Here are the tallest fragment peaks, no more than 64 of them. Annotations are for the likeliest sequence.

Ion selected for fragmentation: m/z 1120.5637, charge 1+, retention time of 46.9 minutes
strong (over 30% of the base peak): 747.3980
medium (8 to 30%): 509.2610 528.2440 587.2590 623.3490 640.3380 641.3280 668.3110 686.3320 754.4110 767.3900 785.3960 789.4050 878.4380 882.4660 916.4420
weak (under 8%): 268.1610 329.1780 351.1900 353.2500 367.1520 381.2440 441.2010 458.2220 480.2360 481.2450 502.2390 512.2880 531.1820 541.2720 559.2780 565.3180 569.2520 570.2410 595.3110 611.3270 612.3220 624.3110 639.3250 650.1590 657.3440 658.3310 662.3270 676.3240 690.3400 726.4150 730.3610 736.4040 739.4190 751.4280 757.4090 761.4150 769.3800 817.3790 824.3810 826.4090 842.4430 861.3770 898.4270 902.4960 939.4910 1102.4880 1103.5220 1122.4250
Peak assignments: 747.3980 y7, 878.4380 y8 +M, 528.2440 b5, 641.3280 b6 +L, 754.4110 b7 +I, 882.4660 b8 +Q, 939.4910 b9 +G, 736.4040 b7-18, 726.4150 a7, 268.1610 internal PGL, 381.2440 internal PGLI
Top hit: EIMPGLIQGY
ID confidence: 0.99
Modified residues: none; Molecular formula: C51H81N11O15S; Calculated monoisotopic mass: 1119.5634 Da; Explained intensity: 41%; Bond coverage: 7 of 9; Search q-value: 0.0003; Protein match: CLIP-associating protein 2 (CLASP2, O75122); Protein positions: 1220-1229; Organism: Homo sapiens; Precursor neutral mass: 1119.556 Da
Probable second peptide in the scan: QTVEEVVMW (1+), giving 329.1780 b3, 458.2220 b4, 587.2590 b5, 686.3320 b6, 785.3960 b7, 916.4420 b8

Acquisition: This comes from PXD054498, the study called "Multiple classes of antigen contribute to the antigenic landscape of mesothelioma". The analysed material came from Homo sapiens. Experimental condition: material: pleural effusion cells; clinical group: epithelioid malignant pleural mesothelioma; extract: HLA class I peptides (W6/32 immunoprecipitation). The peptides went into the measurement without being digested by a protease. Measurements were performed with Bruker Daltonics timsTOF series as the instrument.